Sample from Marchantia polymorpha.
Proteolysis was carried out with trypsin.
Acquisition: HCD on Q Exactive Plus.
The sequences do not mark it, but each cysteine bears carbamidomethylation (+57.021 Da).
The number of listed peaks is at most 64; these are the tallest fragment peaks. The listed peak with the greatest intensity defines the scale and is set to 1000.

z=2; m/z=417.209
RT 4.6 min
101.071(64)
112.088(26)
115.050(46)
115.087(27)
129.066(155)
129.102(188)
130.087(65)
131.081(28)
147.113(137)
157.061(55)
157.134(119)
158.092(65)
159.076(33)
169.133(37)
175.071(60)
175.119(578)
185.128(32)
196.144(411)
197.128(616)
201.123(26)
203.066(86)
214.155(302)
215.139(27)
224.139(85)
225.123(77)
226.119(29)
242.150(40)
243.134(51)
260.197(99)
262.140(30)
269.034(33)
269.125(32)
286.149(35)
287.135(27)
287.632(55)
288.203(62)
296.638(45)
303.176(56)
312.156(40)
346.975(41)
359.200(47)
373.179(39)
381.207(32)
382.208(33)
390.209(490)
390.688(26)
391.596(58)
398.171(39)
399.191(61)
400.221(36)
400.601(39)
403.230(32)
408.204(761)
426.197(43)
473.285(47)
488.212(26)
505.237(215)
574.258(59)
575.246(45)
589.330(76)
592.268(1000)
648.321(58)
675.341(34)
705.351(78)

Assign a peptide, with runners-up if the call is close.
QISDSQR
Estimated probability: 99%

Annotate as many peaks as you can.
* 175.119 = y1
* 303.176 = y2
* 390.209 = y3
* 505.237 = y4
* 592.268 = y5
* 296.638 = y5²⁺
* 705.351 = y6
* 242.150 = b2
* 158.092 = y1-NH3
* 286.149 = y2-NH3
* 373.179 = y3-NH3
* 488.212 = y4-NH3
* 574.258 = y5-H2O
* 575.246 = y5-NH3
* 287.632 = y5-H2O²⁺
* 224.139 = b2-H2O
* 225.123 = b2-NH3
* 312.156 = b3-NH3
* 426.197 = b4-H2O
* 101.071 = a1
* 214.155 = a2
* 408.204 = precursor-H2O²⁺
* 175.071 = int SD-CO
* 201.123 = int IS
* 203.066 = int SD
* 112.088 = imm R-NH3